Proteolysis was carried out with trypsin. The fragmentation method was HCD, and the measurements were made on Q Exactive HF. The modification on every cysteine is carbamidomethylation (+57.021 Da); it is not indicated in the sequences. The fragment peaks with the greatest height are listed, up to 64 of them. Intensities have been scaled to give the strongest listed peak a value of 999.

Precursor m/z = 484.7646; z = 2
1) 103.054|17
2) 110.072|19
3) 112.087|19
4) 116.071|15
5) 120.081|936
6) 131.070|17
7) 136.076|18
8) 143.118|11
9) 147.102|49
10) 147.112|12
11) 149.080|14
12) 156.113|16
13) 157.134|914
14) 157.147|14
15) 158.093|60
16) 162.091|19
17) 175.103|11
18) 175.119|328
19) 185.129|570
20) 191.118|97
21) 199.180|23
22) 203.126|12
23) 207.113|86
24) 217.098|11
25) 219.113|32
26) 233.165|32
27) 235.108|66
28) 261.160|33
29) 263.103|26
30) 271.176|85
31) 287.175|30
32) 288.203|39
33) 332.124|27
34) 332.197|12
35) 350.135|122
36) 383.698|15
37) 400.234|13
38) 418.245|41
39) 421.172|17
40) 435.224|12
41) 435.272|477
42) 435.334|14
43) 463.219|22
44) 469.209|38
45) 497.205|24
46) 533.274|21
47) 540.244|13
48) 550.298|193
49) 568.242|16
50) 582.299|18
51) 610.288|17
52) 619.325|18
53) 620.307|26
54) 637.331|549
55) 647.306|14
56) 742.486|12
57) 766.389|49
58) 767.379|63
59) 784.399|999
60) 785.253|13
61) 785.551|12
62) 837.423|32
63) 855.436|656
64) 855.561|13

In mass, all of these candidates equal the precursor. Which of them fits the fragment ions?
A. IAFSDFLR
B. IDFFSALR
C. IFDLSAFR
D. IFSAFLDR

Choice A (IAFSDFLR). Matching the b and y ions to the spectrum gives 9 for A, 4 for B, 3 for C and 4 for D.

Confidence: high
Fragment annotation: y6 at 784.40, Imm-F at 120.08, a2 at 157.13, y7 at 855.44, b2 at 185.13, y5 at 637.33, y3 at 435.27, y1 at 175.12, y4 at 550.30, FSD internal at 350.14, AF-CO internal at 191.12, FS-CO internal at 207.11, y2-NH3 at 271.18, FS internal at 235.11, y6-NH3 at 767.38, y1-NH3 at 158.09, y6-H2O at 766.39, y3-NH3 at 418.25, y2 at 288.20, FL internal at 261.16, FL-CO internal at 233.17, AF internal at 219.11, y7-H2O at 837.42, FSD-H2O internal at 332.12, y5-NH3 at 620.31, DF internal at 263.10, FSDF internal at 497.21, SDFL internal at 463.22, y4-NH3 at 533.27, Imm-R-NH3 at 112.09, y5-H2O at 619.33, AFSD internal at 421.17, y6-H2O++ at 383.70, b3 at 332.20, FS-H2O internal at 217.10